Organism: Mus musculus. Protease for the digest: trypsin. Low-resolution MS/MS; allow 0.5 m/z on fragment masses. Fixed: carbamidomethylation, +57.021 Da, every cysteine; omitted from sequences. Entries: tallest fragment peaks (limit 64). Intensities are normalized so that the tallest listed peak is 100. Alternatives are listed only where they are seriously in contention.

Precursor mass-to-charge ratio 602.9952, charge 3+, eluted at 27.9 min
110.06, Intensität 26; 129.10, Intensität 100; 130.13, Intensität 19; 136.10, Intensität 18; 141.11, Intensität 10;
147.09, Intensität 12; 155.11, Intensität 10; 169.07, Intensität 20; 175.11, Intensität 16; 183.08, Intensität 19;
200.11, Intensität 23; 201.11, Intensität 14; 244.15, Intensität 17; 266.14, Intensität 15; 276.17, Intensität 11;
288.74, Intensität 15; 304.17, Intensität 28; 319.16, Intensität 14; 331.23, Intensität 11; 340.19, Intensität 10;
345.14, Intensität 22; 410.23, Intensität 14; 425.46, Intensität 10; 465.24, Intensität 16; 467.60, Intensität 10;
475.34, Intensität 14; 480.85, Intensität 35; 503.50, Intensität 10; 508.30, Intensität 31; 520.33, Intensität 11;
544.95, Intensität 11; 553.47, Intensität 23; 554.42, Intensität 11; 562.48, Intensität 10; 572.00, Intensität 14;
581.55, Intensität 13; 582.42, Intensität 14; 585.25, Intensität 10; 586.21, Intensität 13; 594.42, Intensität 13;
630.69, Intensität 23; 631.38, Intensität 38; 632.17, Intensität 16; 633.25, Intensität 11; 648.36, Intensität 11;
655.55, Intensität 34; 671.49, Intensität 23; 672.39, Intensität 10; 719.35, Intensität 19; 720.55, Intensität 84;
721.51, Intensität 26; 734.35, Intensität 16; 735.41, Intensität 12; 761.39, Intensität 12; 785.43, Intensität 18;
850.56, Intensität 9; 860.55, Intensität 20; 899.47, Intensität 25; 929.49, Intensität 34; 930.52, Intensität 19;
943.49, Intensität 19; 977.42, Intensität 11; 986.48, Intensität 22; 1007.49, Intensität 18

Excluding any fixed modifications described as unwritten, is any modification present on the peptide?
No, nothing to report.

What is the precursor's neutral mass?
Result 1805.964 Da; calc: (m/z − 1.00728) × 3.

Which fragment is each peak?
m/z 175.11: y1 +R
m/z 304.17: y2 +E
m/z 520.33: y4 +TD
m/z 648.36: y5 +Q
m/z 719.35: y6 +A
m/z 929.49: y8 +PL
m/z 720.55: y13^2
m/z 480.85: y13^3
m/z 200.11: b2 +KA
m/z 562.48: b6
m/z 544.95: b11^2
m/z 183.08: b2-NH3
m/z 631.38: b7-H2O
m/z 465.24: b5 or y8^2
m/z 930.52: y8 isotope

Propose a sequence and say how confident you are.
1) KAPAPPSKTPLAQTDER (confident)

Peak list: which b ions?
b2, b6 and b11.

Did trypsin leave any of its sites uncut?
Cleavage was missed after K1 and K8, for a total of 2.